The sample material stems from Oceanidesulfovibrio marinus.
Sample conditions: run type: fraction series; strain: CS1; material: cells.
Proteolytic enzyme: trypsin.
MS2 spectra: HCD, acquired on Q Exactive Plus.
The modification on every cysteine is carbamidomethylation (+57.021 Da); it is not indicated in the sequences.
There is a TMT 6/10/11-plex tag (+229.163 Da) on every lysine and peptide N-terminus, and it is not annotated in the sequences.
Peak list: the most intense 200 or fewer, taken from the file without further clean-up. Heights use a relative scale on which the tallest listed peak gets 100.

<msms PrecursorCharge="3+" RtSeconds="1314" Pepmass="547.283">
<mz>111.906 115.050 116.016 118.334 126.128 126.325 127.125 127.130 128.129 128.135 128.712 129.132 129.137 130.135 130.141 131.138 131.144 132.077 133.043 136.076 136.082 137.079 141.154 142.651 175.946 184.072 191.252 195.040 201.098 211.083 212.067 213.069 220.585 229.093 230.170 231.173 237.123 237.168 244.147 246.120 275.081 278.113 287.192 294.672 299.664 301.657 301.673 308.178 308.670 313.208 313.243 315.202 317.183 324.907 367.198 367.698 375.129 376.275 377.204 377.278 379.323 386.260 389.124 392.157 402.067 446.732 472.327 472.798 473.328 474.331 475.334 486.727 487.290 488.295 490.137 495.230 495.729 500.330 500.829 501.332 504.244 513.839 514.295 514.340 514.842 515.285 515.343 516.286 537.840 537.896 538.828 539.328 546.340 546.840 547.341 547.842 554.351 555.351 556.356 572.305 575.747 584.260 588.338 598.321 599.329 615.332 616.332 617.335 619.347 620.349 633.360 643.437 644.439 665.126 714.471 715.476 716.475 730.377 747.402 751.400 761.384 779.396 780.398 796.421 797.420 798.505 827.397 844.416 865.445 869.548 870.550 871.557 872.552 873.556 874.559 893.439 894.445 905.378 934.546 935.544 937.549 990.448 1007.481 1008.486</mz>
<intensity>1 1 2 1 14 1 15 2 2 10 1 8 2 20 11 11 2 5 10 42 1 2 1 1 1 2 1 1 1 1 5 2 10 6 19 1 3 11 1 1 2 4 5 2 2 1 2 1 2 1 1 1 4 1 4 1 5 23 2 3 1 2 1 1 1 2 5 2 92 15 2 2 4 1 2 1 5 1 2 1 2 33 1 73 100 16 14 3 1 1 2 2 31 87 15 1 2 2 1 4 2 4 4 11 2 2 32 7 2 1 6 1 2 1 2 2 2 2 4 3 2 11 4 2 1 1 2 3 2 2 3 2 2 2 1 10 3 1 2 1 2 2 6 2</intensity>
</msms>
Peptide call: GPMTYNNCPK
Posterior probability: 99%
Alternatives: none in contention
Modified residues: only the fixed ones
Elemental formula: C65[13C]8H116N16[15N]2O20S2
Intensity explained: 49%
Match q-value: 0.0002
Source protein: cytochrome-c3 hydrogenase (DQK91_07030, A0A6P1ZIM3)
Position in protein: 271-280
Organism: Oceanidesulfovibrio marinus
Neutral mass: 1638.827 Da
Interpreted peaks: reporter = 126.128; reporter = 127.125; reporter = 127.130; reporter = 128.129; reporter = 128.135; reporter = 129.132; reporter = 129.137; reporter = 130.135; reporter = 130.141; reporter = 131.138; reporter = 131.144; Imm-C(cam) = 133.043; Imm-Y = 136.076; Imm-Y M+1 = 137.079; NN-28 internal = 201.098; NN internal = 229.093; intact tag = 230.170; intact tag M+1 = 231.173; y2^2 = 237.168; NC internal = 275.081; YN internal = 278.113; b1 = 287.192; y3-17^2 = 308.670; y3^2 = 317.183; y1 = 376.275; y1 M+1 = 377.278; NNC internal = 389.124; YNN internal = 392.157; y2 = 473.328; y2 M+1 = 474.331; y2 M+2 = 475.334; a3 = 487.290; a3 M+1 = 488.295; y6-17^2 = 504.244; b3 = 515.285; b3 M+1 = 516.286; a4 = 588.338; b4-18 = 598.321; b4-18 M+1 = 599.329; b4 = 616.332; b4 M+1 = 617.335; y3 = 633.360; y4-17 = 730.377; y4 = 747.402; a5 = 751.400; b5-18 = 761.384; b5 = 779.396; b5 M+1 = 780.398; y5-17 = 844.416; a6 = 865.445; b6 = 893.439; b6 M+1 = 894.445; b7-17 = 990.448; b7 = 1007.481; b7 M+1 = 1008.486